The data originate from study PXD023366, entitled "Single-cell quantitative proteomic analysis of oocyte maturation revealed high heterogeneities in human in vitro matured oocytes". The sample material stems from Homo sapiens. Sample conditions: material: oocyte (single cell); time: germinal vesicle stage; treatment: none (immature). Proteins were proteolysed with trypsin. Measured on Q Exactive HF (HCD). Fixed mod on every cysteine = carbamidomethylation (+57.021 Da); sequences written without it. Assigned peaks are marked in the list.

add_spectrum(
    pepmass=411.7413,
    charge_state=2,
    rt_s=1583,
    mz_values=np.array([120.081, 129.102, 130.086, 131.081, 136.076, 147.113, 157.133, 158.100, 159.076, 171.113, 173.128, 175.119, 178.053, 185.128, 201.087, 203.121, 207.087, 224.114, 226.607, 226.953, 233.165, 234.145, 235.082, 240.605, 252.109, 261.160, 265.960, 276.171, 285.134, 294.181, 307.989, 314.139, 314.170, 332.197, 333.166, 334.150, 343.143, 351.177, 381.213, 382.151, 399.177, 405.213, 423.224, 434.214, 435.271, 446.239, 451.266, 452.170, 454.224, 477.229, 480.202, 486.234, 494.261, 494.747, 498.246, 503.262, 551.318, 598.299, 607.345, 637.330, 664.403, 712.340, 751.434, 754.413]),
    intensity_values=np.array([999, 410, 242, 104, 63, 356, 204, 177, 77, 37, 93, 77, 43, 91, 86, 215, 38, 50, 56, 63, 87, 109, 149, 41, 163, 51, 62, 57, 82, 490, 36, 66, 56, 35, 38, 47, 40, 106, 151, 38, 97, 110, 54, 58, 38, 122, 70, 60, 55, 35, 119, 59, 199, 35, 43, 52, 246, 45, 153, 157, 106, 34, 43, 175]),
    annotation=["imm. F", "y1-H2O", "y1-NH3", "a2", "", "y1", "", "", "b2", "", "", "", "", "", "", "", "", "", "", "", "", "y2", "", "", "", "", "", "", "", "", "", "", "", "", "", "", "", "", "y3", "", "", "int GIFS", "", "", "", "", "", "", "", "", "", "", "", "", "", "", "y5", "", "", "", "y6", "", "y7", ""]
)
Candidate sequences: {"ASLGIFSK": "99%"}
Mods: none; Monoisotopic mass: 821.4647 Da; Precursor mass error: +4.1 ppm; Share of listed intensity explained: 39%; Backbone bonds with an ion: 6 of 7; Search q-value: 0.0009; Source protein: Ovochymase-1 (OVCH1, Q7RTY7); Location: 276-283; Precursor neutral mass: 821.468 Da; Order not fixed by the main ion series: G4-I5
Likely also present: MVNHFIAEFK/3 at m/z 412.55, with y2 294.181, y3 423.224, y4 494.261, y5 607.345, y6 754.413